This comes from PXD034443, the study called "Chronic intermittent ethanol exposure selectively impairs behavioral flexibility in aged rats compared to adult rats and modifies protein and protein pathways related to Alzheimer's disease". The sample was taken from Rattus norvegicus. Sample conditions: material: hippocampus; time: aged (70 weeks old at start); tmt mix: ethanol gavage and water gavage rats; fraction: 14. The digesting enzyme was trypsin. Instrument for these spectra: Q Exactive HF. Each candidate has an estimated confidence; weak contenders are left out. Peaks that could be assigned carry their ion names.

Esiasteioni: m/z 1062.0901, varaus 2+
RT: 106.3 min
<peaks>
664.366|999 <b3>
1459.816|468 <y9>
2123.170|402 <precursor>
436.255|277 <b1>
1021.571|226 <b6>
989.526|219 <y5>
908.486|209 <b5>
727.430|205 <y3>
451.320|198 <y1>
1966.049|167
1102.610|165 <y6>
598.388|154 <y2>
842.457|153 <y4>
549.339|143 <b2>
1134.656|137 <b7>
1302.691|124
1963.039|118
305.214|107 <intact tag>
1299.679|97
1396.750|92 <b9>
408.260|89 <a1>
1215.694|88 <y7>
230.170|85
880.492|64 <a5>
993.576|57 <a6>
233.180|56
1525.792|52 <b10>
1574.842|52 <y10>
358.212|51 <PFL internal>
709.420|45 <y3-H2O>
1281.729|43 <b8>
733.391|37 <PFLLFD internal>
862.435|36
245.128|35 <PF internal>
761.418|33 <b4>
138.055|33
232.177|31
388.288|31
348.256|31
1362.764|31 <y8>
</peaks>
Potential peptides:
1. (+304.21)-MLDPFLLFDEFK(+304.21) (near certain, 99%)
PTMs: a TMTpro tag on the N-terminus and a TMTpro tag on K12
Elemental formula: C90[13C]14H157N15[15N]4O25S
Precursor error: -0.6 ppm
Explained intensity: 86%
Cleavages seen: 11 of 11
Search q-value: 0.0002
Order not fixed by the main ion series: none